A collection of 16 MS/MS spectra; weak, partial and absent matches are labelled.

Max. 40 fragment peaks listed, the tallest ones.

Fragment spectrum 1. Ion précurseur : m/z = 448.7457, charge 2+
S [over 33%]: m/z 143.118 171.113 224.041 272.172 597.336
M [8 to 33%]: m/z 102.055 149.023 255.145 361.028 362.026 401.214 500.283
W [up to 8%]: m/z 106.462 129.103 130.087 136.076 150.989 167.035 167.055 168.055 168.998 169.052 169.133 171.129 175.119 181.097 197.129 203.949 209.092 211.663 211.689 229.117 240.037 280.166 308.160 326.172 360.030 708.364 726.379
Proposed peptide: GLEPVEPR
Est. probability: 0.99
Could also be: n/a
Calculated mass: 895.4763 Da
Error: +0.6 ppm
Intensity explained: 73%
Cleavages seen: 6 of 7
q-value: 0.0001
Organism: Bacillus subtilis
Residues the ladder does not order: G1-L2
Ions assigned:
* 102.055 = E immonium
* 143.118 = a(2)
* 169.133 = internal-PV-28
* 171.113 = b(2)
* 175.119 = y(1)
* 197.129 = internal-PV
* 229.117 = internal-VE
* 255.145 = y(2)-17
* 272.172 = y(2)
* 308.160 = internal-EPV-18
* 326.172 = internal-EPV
* 401.214 = y(3)
* 500.283 = y(4)
* 597.336 = y(5)
* 708.364 = y(6)-18
* 726.379 = y(6)

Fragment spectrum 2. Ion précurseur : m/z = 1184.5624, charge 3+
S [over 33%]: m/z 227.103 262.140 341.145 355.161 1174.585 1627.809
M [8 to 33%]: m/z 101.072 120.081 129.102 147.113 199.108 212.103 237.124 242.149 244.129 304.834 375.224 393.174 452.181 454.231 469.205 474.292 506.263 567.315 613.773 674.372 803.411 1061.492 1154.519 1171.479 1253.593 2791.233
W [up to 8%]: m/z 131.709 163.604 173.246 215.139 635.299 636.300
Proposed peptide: TYQLENTC[+71.0371]FATINPEQPDQLLEEEAEVIDK
Est. probability: 0.90
Could also be: n/a
Organism: Bacillus subtilis
Ions assigned:
* 101.072 = Q immonium
* 120.081 = F immonium
* 129.102 = y(1)-18
* 147.113 = y(1)
* 199.108 = internal-PE-28
* 212.103 = internal-NP
* 215.139 = internal-TI
* 227.103 = internal-PE
* 237.124 = a(2)
* 242.149 = internal-QL
* 244.129 = y(2)-18
* 262.140 = y(2)
* 341.145 = internal-NPE
* 355.161 = internal-PEQ
* 375.224 = y(3)
* 393.174 = b(3)
* 454.231 = internal-INPE
* 469.205 = internal-NPEQ
* 474.292 = y(4)
* 506.263 = b(4)
* 567.315 = internal-PDQLL
* 635.299 = b(5)
* 674.372 = y(6)
* 803.411 = y(7)
* 1061.492 = y(9)
* 1174.585 = y(10)
* 1627.809 = y(14)

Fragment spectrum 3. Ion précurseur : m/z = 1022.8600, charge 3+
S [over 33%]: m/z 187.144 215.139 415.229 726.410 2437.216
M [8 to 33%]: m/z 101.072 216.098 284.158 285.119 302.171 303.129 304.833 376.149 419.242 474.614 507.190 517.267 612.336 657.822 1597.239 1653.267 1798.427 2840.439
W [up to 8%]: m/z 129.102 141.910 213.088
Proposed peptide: TLSQSLPDYMVPAHLIQMDSLPLTPNGK
Est. probability: 0.60
Could also be: n/a
Ions assigned:
* 101.072 = Q immonium
* 129.102 = y(1)-18
* 187.144 = a(2)
* 213.088 = internal-PD
* 215.139 = b(2)
* 216.098 = internal-SQ
* 284.158 = b(3)-18
* 285.119 = internal-SQS-18
* 302.171 = b(3)
* 303.129 = internal-SQS
* 376.149 = internal-PDY
* 415.229 = y(4)
* 419.242 = internal-PAHL
* 507.190 = internal-PDYM
* 517.267 = b(5)
* 612.336 = b(6)-18
* 726.410 = y(7)
* 2437.216 = y(22)

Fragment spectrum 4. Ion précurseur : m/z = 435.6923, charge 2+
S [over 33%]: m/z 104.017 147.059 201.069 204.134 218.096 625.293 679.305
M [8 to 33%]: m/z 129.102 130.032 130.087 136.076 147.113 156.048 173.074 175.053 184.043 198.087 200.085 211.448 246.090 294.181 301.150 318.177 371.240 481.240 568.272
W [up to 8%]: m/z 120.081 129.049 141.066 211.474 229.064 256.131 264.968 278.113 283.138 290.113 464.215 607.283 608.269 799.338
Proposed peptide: AC[+71.0371]GSYNGK
Est. probability: 0.90
Could also be: n/a
Organism: Bacillus subtilis
Ions assigned:
* 129.102 = y(1)-18
* 130.087 = y(1)-17
* 136.076 = Y immonium
* 147.113 = y(1)
* 204.134 = y(2)
* 218.096 = a(2)
* 246.090 = b(2)
* 278.113 = internal-YN
* 301.150 = y(3)-17
* 318.177 = y(3)
* 464.215 = y(4)-17
* 481.240 = y(4)
* 568.272 = y(5)
* 607.283 = y(6)-18
* 608.269 = y(6)-17
* 625.293 = y(6)
* 799.338 = y(7)

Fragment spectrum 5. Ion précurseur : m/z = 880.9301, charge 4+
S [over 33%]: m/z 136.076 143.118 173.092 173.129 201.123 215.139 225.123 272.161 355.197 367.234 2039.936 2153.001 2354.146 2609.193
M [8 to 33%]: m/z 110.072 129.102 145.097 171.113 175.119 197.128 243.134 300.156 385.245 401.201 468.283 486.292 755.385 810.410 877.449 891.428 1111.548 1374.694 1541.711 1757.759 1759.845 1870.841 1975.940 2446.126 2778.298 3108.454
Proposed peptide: ELGIETVAVYSEADKDALHVQMADEAFC[+71.0371]IGPK
Est. probability: 0.60
Could also be: n/a
Ions assigned:
* 110.072 = H immonium
* 129.102 = y(1)-18
* 136.076 = Y immonium
* 215.139 = a(2)
* 225.123 = b(2)-18
* 243.134 = b(2)
* 272.161 = a(3)
* 300.156 = b(3)
* 401.201 = internal-GIET
* 2446.126 = y(22)
* 2609.193 = y(23)
* 3108.454 = y(28)

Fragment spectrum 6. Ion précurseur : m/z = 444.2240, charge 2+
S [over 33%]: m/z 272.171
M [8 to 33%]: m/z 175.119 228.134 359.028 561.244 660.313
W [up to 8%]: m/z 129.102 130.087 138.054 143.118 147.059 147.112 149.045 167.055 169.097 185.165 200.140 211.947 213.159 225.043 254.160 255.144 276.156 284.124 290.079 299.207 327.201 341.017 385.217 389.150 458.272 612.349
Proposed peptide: GGIVC[+71.0371]DPR
Est. probability: 0.90
Could also be: n/a
Organism: Bacillus subtilis
Ions assigned:
* 175.119 = y(1)
* 185.165 = internal-IV-28
* 200.140 = a(3)
* 213.159 = internal-IV
* 228.134 = b(3)
* 254.160 = y(2)-18
* 255.144 = y(2)-17
* 272.171 = y(2)
* 290.079 = internal-C[+71.0371]D
* 299.207 = a(4)
* 327.201 = b(4)
* 389.150 = internal-VC[+71.0371]D
* 561.244 = y(4)
* 660.313 = y(5)

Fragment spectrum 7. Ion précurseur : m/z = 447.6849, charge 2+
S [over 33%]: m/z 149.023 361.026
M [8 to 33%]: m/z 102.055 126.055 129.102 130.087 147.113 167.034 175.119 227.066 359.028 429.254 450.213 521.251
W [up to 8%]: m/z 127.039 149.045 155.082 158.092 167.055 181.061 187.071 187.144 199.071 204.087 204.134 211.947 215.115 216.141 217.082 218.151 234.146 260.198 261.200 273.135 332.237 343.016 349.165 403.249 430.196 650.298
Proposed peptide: EDEATC[+71.0371]R
Est. probability: 0.90
Could also be: n/a
Organism: Bacillus subtilis
Ions assigned:
* 102.055 = a(1)
* 158.092 = y(1)-17
* 175.119 = y(1)
* 217.082 = a(2)
* 227.066 = b(2)-18
* 349.165 = y(2)
* 450.213 = y(3)
* 521.251 = y(4)
* 650.298 = y(5)

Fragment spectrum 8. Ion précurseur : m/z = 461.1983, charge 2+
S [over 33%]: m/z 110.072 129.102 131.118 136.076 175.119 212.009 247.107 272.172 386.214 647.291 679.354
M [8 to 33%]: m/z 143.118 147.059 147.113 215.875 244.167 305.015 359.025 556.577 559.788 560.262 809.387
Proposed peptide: [-17.0265]-QYSC[+71.0371]NPR
Est. probability: 0.90
Could also be: n/a
Organism: Bacillus subtilis
Ions assigned:
* 136.076 = Y immonium
* 175.119 = y(1)
* 247.107 = a(2)
* 272.172 = y(2)
* 386.214 = y(3)
* 560.262 = y(4)
* 647.291 = y(5)

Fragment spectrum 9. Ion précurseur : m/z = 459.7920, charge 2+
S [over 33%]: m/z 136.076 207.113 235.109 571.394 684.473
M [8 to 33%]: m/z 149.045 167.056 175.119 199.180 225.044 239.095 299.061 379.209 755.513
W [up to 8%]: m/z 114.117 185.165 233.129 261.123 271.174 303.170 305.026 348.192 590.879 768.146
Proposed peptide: YAILGLLR
Est. probability: 0.99
Could also be: n/a
Calculated mass: 917.5698 Da
Error: -0.4 ppm
Intensity explained: 67%
Cleavages seen: 4 of 7
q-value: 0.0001
Organism: Bacillus subtilis
Residues the ladder does not order: L4-L7
Ions assigned:
* 136.076 = Y immonium
* 175.119 = y(1)
* 207.113 = a(2)
* 235.109 = b(2)
* 271.174 = y(2)-17
* 348.192 = b(3)
* 571.394 = y(5)
* 684.473 = y(6)
* 755.513 = y(7)

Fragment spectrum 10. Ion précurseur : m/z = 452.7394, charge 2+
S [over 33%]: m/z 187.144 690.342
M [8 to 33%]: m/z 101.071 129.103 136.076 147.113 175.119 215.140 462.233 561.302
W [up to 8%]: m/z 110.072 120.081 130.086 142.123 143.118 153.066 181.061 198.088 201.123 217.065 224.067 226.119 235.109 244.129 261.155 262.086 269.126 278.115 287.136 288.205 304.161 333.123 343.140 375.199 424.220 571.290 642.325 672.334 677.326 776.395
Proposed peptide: TIEVSAER
Est. probability: 0.99
Could also be: n/a
Calculated mass: 903.4662 Da
Error: -2.1 ppm
Intensity explained: 57%
Cleavages seen: 6 of 7
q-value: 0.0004
Organism: Bacillus subtilis
Residues the ladder does not order: T1-I2
Ions assigned:
* 175.119 = y(1)
* 187.144 = a(2)
* 215.140 = b(2)
* 287.136 = y(2)-17
* 304.161 = y(2)
* 375.199 = y(3)
* 462.233 = y(4)
* 561.302 = y(5)
* 672.334 = y(6)-18
* 690.342 = y(6)

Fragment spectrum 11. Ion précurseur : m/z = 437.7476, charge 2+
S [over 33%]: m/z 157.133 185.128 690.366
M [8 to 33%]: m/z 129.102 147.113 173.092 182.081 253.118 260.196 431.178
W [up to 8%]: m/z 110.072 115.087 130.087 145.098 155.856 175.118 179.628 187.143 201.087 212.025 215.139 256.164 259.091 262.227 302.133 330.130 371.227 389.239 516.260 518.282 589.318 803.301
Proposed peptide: AITAEELK
Est. probability: 0.99
Could also be: n/a
Calculated mass: 873.4807 Da
Error: -0.1 ppm
Intensity explained: 85%
Cleavages seen: 6 of 7
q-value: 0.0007
Organism: Bacillus subtilis
Residues the ladder does not order: A1-I2
Ions assigned:
* 129.102 = y(1)-18
* 130.087 = y(1)-17
* 145.098 = internal-TA-28
* 147.113 = y(1)
* 157.133 = a(2)
* 173.092 = internal-TA
* 185.128 = b(2)
* 187.143 = internal-IT-28
* 201.087 = internal-AE
* 215.139 = internal-IT
* 259.091 = internal-EE
* 260.196 = y(2)
* 302.133 = internal-TAE
* 330.130 = internal-AEE
* 371.227 = y(3)-18
* 389.239 = y(3)
* 431.178 = internal-TAEE
* 518.282 = y(4)
* 589.318 = y(5)
* 690.366 = y(6)

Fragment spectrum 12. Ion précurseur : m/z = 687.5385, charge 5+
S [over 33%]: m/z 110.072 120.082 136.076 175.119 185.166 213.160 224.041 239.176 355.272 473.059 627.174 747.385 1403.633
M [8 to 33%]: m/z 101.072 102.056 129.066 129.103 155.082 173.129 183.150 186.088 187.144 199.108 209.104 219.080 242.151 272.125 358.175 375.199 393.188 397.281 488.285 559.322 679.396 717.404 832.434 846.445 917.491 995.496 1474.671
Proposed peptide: TPGHPEFGHTAGVDATTGPLGQGIAM[+15.9949]AVGMAIAER
Est. probability: 0.90
Could also be: n/a
Calculated mass: 3432.6555 Da
Error: +0.2 ppm
Intensity explained: 45%
Cleavages seen: 11 of 34
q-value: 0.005
Organism: Bacillus subtilis
Residues the ladder does not order: T1-P2, G3-H4, P5-D14, T16-M26, G29-M30, A33-E34
Ions assigned:
* 101.072 = Q immonium
* 102.056 = E immonium
* 110.072 = H immonium
* 120.082 = F immonium
* 175.119 = y(1)
* 199.108 = b(2)
* 242.151 = internal-GIA
* 272.125 = internal-GVD
* 358.175 = y(3)-17
* 375.199 = y(3)
* 393.188 = b(4)
* 488.285 = y(4)
* 559.322 = y(5)
* 747.385 = y(7)
* 846.445 = y(8)
* 917.491 = y(9)
* 1403.633 = b(14)
* 1474.671 = b(15)

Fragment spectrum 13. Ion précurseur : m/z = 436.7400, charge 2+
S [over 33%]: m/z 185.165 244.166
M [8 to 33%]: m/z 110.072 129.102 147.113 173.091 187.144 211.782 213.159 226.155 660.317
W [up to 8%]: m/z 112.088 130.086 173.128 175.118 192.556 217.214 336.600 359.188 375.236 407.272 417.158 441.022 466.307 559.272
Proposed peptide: VLTAEDPK
Est. probability: 0.99
Could also be: n/a
Calculated mass: 871.4651 Da
Error: +0.4 ppm
Intensity explained: 80%
Cleavages seen: 5 of 7
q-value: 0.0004
Organism: Bacillus subtilis
Residues the ladder does not order: V1-L2, A4-E5
Ions assigned:
* 129.102 = y(1)-18
* 130.086 = y(1)-17
* 147.113 = y(1)
* 173.091 = internal-TA
* 185.165 = a(2)
* 213.159 = b(2)
* 226.155 = y(2)-18
* 244.166 = y(2)
* 359.188 = y(3)
* 417.158 = internal-TAED
* 559.272 = y(5)
* 660.317 = y(6)

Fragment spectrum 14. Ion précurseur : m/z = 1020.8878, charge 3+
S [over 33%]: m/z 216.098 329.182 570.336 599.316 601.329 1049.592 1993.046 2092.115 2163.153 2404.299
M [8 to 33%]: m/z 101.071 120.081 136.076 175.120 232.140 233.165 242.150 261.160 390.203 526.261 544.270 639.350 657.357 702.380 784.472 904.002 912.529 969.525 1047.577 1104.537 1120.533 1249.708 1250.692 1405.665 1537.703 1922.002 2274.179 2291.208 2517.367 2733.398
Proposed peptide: SGALSQLLQAVADSGSNVLSIHQTIPLQGR
Est. probability: 0.99
Could also be: n/a
Calculated mass: 3059.6364 Da
Error: +1.7 ppm
Intensity explained: 69%
Cleavages seen: 17 of 29
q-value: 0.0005
Organism: Bacillus subtilis
Residues the ladder does not order: S1-A3, S5-Q6, S14-L19, S20-I21, T24-I25, P26-Q28
Ions assigned:
* 101.071 = Q immonium
* 175.120 = y(1)
* 216.098 = b(3)
* 232.140 = y(2)
* 242.150 = internal-QL
* 329.182 = b(4)
* 526.261 = b(6)-18
* 544.270 = b(6)
* 570.336 = y(5)
* 639.350 = b(7)-18
* 657.357 = b(7)
* 784.472 = y(7)
* 904.002 = y(17)^2+
* 912.529 = y(8)
* 969.525 = b(10)
* 1049.592 = y(9)
* 1249.708 = y(11)
* 1250.692 = y(24)-17^2+
* 1922.002 = y(18)
* 1993.046 = y(19)
* 2092.115 = y(20)
* 2163.153 = y(21)
* 2274.179 = y(22)-17
* 2291.208 = y(22)
* 2404.299 = y(23)
* 2517.367 = y(24)

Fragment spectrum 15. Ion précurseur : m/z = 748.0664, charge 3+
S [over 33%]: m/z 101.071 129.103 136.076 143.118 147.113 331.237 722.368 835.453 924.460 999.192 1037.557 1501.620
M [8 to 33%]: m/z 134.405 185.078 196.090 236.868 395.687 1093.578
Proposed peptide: KIETSYLEQLISDYEVAIK
Est. probability: 0.90
Could also be: n/a
Calculated mass: 2241.1780 Da
Error: -0.3 ppm
Intensity explained: 62%
Cleavages seen: 6 of 18
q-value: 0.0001
Organism: Bacillus subtilis
Residues the ladder does not order: K1-Y6, E8-L10, S12-V16, A17-I18
Ions assigned:
* 101.071 = Q immonium
* 129.103 = y(1)-18
* 136.076 = Y immonium
* 147.113 = y(1)
* 331.237 = y(3)
* 722.368 = b(6)
* 835.453 = b(7)
* 924.460 = y(8)
* 1037.557 = y(9)

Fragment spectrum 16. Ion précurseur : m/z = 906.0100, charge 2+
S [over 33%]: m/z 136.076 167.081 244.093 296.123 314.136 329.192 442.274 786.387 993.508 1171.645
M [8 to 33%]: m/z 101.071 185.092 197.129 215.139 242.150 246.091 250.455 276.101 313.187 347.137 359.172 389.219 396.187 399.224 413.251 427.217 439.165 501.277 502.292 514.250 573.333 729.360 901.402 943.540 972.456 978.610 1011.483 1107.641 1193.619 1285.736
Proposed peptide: ENIGLIEVM[+15.9949]GLAILPGR
Est. probability: 0.90
Could also be: n/a
Calculated mass: 1810.0023 Da
Error: +1.8 ppm
Intensity explained: 23%
Cleavages seen: 5 of 16
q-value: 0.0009
Organism: Bacillus subtilis
Residues the ladder does not order: E1-N2, I3-I6, E7-V8, M9-I13, P15-R17
Ions assigned:
* 244.093 = b(2)
* 329.192 = y(3)
* 396.187 = b(4)-18
* 442.274 = y(4)
* 943.540 = y(9)
* 978.610 = y(10)-64
* 1107.641 = y(11)-64
* 1171.645 = y(11)

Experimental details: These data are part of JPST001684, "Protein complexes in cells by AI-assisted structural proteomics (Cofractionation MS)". Sample from Bacillus subtilis subsp. subtilis str. 168. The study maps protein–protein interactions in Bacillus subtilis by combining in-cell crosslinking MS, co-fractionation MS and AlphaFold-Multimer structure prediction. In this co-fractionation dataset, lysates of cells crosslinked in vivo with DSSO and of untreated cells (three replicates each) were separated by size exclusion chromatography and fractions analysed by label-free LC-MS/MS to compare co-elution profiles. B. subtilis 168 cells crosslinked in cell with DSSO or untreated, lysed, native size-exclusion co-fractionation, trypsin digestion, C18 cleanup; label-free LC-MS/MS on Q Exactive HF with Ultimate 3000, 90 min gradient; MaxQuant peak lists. The protease used was trypsin.